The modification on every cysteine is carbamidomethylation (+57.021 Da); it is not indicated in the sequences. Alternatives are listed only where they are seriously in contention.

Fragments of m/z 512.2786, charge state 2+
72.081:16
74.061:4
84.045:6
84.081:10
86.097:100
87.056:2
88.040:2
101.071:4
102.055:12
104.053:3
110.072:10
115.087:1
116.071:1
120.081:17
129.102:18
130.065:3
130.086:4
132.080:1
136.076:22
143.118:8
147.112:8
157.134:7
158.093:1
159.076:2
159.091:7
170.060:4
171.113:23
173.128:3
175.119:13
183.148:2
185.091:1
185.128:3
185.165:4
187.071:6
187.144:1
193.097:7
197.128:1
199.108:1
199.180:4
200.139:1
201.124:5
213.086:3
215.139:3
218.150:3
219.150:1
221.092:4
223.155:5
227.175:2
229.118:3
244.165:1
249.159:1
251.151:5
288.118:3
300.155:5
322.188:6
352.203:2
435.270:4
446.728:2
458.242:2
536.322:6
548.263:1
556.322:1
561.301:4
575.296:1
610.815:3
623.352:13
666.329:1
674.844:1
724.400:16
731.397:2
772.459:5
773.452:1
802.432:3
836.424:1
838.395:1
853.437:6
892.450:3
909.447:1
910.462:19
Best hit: LGETSTLFR
Estimated confidence: 99%
Runners-up: none close
PTMs: none
Molecular formula: C45H74N12O15
Theoretical neutral mass: 1022.5397 Da
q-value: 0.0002
Residues the ladder does not order: none
Peaks accounted for:
74.06 immonium T
84.05 immonium E-H2O
86.10 immonium L/I
102.06 immonium E
120.08 immonium F
143.12 a2
158.09 y1-NH3
159.08 int GE-CO
171.11 b2
175.12 y1
187.07 int GE
187.14 int TL-CO
197.13 int TL-H2O
215.14 int TL
288.12 int GET
300.16 b3
322.19 y2
435.27 y3
446.73 y8-H2O²⁺
536.32 y4
623.35 y5
724.40 y6
853.44 y7
892.45 y8-H2O
910.46 y8

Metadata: Enzyme used for proteolysis: trypsin.